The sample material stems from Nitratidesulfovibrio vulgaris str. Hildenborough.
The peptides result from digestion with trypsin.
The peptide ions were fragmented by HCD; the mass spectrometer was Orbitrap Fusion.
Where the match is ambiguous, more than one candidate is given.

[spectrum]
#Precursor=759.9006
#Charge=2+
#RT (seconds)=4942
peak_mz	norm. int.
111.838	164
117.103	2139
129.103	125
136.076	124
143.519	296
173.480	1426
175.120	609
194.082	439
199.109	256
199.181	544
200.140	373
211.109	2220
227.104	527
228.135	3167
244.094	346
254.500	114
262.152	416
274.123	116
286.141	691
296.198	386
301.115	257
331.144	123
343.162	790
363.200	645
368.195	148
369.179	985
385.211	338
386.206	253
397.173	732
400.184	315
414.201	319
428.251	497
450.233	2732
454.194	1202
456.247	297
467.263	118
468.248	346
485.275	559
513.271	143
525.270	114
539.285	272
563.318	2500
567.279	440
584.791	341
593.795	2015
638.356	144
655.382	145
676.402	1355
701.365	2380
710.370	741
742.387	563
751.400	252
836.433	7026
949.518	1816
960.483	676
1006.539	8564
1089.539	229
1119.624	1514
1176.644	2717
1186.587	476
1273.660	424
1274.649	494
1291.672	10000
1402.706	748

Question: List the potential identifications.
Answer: VQN(+0.98)GLGIC(+57.02)ILSTSR
ID confidence: 0.99
Runners-up: n/a

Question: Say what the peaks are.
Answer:
m/z 175.120: y1
m/z 200.140: a2
m/z 211.109: b2-NH3
m/z 228.135: b2
m/z 244.094: internal QN(+0.98)
m/z 262.152: y2
m/z 274.123: internal IC(+57.02)
m/z 286.141: internal N(+0.98)GL
m/z 301.115: internal QN(+0.98)G
m/z 331.144: internal GIC(+57.02)
m/z 343.162: b3
m/z 363.200: y3
m/z 400.184: b4
m/z 414.201: internal QN(+0.98)GL
m/z 450.233: y4
m/z 485.275: a5
m/z 513.271: b5
m/z 563.318: y5
m/z 676.402: y6
m/z 701.365: y13-H2O²⁺
m/z 710.370: y13²⁺
m/z 836.433: y7
m/z 949.518: y8
m/z 1006.539: y9
m/z 1119.624: y10
m/z 1176.644: y11
m/z 1273.660: y12-H2O
m/z 1274.649: y12-NH3
m/z 1291.672: y12
m/z 1402.706: y13-NH3